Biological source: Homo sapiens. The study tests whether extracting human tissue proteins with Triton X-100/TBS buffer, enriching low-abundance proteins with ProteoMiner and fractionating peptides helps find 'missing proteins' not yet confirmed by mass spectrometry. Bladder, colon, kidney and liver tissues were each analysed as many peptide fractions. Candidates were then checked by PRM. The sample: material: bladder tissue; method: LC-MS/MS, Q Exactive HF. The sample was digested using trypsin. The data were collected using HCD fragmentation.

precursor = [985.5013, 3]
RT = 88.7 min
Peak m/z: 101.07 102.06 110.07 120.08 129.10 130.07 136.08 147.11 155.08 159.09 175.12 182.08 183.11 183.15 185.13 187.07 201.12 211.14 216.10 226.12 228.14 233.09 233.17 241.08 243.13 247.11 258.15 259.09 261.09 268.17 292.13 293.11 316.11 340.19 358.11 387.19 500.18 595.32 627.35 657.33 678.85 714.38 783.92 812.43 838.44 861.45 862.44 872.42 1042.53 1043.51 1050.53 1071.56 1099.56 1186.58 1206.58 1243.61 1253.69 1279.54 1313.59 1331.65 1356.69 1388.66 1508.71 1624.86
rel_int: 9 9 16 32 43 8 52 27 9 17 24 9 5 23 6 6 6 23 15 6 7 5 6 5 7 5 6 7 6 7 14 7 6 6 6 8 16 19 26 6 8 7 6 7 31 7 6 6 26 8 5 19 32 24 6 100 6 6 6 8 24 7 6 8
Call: EKEPLESQYQVGPLLGSGGFGSVYSGIR (confidence 90%)
Modifications: none; Precursor mass error: -0.0 ppm; Bond coverage: 13 of 27; Species: Homo sapiens; Stretches of unproven order: E1-K2, P4-S7, Q8-V11, P13-L14, G19-F20, G21-V23, Y24-I27
Peak annotations:
y13: 1243.61
imm(Y): 136.08
y11: 1099.56
imm(F): 120.08
y8: 838.44
y10: 1042.53
y1: 175.12
y12: 1186.58
y14: 1356.69
internal PL: 211.14
internal PL-28: 183.15
y21^2+: 1071.56
y5: 595.32
internal SQ: 216.10
internal QY: 292.13
a1: 102.06
imm(Q): 101.07
internal GP: 155.08
y14^2+: 678.85
b11: 1331.65
b3: 387.19
b12: 1388.66
internal QV: 228.14
internal LE: 243.13
internal GPL: 268.17
y17^2+: 812.43
b11-18^2+: 657.33
internal EPL: 340.19
y16^2+: 783.92
b2: 258.15
b20-17^2+: 1050.53